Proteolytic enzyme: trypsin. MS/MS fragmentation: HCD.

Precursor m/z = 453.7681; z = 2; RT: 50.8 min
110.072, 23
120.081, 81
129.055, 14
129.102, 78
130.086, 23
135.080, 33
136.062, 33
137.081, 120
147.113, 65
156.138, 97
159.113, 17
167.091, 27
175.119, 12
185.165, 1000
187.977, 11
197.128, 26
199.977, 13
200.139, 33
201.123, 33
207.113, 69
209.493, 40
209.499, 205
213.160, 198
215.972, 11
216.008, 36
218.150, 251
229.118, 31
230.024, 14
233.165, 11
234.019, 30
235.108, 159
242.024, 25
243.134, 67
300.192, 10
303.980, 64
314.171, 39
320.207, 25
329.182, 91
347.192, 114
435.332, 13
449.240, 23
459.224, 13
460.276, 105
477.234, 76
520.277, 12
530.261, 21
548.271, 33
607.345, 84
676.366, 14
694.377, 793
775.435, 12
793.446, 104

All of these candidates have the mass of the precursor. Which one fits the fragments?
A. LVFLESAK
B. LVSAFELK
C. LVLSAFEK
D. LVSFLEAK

D (LVSFLEAK).

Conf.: very strong, 99%
Identified fragments:
185.165 → a2
694.377 → y6
218.150 → y2
213.160 → b2
235.108 → internal SF
347.192 → y3
460.276 → y4
793.446 → y7
329.182 → y3-H2O
607.345 → y5
120.081 → Imm-F
129.102 → y1-H2O
477.234 → internal SFLE
207.113 → internal SF-CO
243.134 → internal LE
147.113 → y1
314.171 → internal LEA
200.139 → y2-H2O
201.123 → y2-NH3
130.086 → y1-NH3
676.366 → y6-H2O
775.435 → y7-H2O
300.192 → b3